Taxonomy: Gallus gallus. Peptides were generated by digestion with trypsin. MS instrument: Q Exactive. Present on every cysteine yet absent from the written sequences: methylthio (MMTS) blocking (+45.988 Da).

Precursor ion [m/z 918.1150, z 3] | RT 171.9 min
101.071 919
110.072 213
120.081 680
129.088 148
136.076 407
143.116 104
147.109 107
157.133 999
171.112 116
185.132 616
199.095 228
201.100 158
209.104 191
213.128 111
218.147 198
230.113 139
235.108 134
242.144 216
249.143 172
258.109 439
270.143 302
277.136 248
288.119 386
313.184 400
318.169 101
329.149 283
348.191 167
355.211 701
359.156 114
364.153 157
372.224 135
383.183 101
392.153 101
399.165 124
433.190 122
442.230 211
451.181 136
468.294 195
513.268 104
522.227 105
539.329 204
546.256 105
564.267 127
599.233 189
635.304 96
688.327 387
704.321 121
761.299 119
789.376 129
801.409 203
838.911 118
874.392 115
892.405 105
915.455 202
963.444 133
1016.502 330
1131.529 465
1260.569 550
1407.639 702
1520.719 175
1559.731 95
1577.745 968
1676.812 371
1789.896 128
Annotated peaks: 157.133 -> a2, 1577.745 -> y14, 101.071 -> immonium Q, 1407.639 -> y12, 355.211 -> y3, 120.081 -> immonium F, 185.132 -> b2, 1260.569 -> y11, 1131.529 -> y10, 258.109 -> internal QE, 136.076 -> immonium Y, 313.184 -> b3, 688.327 -> y6, 288.119 -> internal EAS, 1676.812 -> y15, 1016.502 -> y9, 110.072 -> immonium H, 442.230 -> b4, 539.329 -> y5, 801.409 -> y7, 915.455 -> y8, 218.147 -> y2, 468.294 -> y4, 209.104 -> internal HA, 1520.719 -> y13, 348.191 -> internal AYL, 364.153 -> internal EAY, 230.113 -> internal QE-CO, 451.181 -> internal SEAY, 235.108 -> internal AY, 963.444 -> b9, 789.376 -> y14²⁺, 1789.896 -> y16, 704.321 -> y12²⁺, 838.911 -> y15²⁺, 171.112 -> internal GL, 359.156 -> internal ASEA, 143.116 -> internal GL-CO, 513.268 -> b5, 1559.731 -> y14-H2O
Leading candidate: ALQEASEAYLVGLFEDTNLCAIHAK [0.99]
PTMs: only the fixed ones
Molecular formula: C121H190N30O39S2
Residues the ladder does not order: A1-L2, S6-Y9, A24-K25